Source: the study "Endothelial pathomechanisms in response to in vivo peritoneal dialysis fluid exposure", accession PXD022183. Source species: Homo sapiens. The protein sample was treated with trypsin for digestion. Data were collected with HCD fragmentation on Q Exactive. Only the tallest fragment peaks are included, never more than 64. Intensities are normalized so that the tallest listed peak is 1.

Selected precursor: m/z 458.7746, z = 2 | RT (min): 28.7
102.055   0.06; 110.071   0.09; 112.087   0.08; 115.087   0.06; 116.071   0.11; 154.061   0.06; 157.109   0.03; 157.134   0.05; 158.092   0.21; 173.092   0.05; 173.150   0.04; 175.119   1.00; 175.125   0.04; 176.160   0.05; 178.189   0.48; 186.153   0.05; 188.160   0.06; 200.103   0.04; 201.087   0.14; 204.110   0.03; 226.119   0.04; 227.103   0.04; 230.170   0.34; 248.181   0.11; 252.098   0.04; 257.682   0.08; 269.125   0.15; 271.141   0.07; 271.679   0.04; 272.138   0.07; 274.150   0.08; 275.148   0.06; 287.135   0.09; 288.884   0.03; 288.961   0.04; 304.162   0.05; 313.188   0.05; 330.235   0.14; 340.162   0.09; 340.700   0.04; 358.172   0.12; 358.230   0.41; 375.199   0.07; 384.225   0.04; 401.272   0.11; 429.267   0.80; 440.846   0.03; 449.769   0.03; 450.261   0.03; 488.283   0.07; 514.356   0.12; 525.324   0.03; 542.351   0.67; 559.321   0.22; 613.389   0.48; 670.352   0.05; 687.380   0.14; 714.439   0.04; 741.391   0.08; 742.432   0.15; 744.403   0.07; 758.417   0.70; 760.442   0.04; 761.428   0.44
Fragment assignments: 102.055 = imm E | 112.087 = imm R-NH3 | 157.109 = y1-H2O | 158.092 = y1-NH3 | 173.092 = int(AE-CO) | 175.119 = y1 | 201.087 = int(AE) | 230.170 = tag ion | 287.135 = y2-NH3 | 304.162 = y2 | 313.188 = int(GAIA) | 330.235 = a2 | 358.172 = y3-NH3 | 358.230 = b2 | 375.199 = y3 | 401.272 = a3 | 429.267 = b3 | 449.769 = precursor-H2O^2 | 450.261 = precursor-NH3^2 | 488.283 = y4 | 514.356 = a4 | 542.351 = b4 | 559.321 = y5 | 613.389 = b5 | 714.439 = a6 | 742.432 = b6
Leading candidate: [TMT6plex]-AGAIAER
Confidence: 95%
Alternative assignments: none in contention
Monoisotopic mass: 915.5341 Da
Bond coverage: 5 of 6
Source protein: Laminin subunit beta-2 (LAMB2, P55268)
Protein positions: 1556-1562
Species: Homo sapiens
Specificity: one end was not made by the enzyme
Order taken from the database: A1-G2